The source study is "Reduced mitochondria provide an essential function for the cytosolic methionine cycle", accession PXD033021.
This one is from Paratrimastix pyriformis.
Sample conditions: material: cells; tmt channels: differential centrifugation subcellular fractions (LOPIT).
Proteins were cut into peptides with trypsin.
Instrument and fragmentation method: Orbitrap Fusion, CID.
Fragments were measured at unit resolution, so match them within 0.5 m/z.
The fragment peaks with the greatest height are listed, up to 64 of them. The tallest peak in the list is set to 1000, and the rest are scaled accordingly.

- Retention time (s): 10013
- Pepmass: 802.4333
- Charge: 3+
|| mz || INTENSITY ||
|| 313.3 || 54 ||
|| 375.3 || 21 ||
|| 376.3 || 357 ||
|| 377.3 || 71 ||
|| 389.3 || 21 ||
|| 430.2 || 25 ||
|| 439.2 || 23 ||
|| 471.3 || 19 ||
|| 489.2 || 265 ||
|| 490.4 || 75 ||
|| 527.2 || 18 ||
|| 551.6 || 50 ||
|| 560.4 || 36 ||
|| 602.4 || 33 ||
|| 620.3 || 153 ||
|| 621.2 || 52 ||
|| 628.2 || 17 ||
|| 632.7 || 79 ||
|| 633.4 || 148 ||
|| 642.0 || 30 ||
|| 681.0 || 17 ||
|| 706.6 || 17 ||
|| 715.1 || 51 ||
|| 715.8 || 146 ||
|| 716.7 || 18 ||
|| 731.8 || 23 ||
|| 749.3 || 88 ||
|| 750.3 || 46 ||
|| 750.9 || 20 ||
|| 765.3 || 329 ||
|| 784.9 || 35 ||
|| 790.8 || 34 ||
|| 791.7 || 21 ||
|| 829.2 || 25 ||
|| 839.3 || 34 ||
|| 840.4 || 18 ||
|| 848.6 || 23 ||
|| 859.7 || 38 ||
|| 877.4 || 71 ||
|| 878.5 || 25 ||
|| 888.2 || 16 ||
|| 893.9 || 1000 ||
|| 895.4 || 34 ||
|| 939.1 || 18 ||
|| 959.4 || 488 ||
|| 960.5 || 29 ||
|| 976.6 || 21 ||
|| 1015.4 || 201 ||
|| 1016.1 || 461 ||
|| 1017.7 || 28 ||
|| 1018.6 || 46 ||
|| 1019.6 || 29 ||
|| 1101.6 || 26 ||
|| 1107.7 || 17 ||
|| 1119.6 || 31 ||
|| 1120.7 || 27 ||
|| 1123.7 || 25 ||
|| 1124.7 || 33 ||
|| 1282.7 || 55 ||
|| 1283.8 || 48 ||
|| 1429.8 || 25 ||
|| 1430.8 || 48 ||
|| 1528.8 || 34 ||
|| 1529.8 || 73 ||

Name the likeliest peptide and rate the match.
- (tmt)-PEATGYGLTYFVQEMLK(tmt) 99%

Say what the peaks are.
375.3 = y4++ | 376.3 = y1 | 377.3 = y1 isotope | 489.2 = y2 | 490.4 = y2 isotope | 527.2 = b3 | 560.4 = b9++ | 602.4 = y3-H2O | 620.3 = y3 | 621.2 = y3 isotope | 628.2 = b4 | 642.0 = b10++ | 715.8 = b11++ | 749.3 = y4 | 750.3 = y4 isotope | 750.9 = y10++ | 765.3 = b12++ | 848.6 = b6 | 877.4 = y5 | 878.5 = y5 isotope | 893.9 = b14++ | 959.4 = b15++ | 976.6 = y6 | 1015.4 = b16++ | 1018.6 = b8 | 1019.6 = b8 isotope | 1101.6 = b9-H2O | 1119.6 = b9 | 1120.7 = b9 isotope | 1123.7 = y7 | 1282.7 = b10 | 1283.8 = b10 isotope | 1429.8 = b11 | 1528.8 = b12

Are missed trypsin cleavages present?
No site was missed.

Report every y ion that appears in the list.
y1, y2, y3, y4, y5, y6, y7 and y10.

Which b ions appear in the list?
b3, b4, b6, b8, b9, b10, b11, b12, b14, b15 and b16.